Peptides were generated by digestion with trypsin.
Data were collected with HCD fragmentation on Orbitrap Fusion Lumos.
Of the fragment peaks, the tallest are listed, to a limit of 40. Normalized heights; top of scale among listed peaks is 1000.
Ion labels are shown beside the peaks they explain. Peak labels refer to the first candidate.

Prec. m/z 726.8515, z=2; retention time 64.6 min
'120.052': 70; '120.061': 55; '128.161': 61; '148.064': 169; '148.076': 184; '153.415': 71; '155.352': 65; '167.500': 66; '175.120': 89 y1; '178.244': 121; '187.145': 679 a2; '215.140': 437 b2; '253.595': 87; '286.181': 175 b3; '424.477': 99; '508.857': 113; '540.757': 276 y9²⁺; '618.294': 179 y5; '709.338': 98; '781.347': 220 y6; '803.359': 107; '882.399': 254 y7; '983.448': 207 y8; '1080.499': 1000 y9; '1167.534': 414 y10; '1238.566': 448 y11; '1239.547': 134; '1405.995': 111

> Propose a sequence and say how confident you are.
- TLASPTTYEANER [99%]

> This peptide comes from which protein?
Alpha-mannosidase (aman-2, Q2PJ74), residues 1053 to 1065.

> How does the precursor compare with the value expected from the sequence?
Theoretical m/z 726.8519; mass error -0.5 ppm.

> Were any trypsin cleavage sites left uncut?
Missed sites: 0.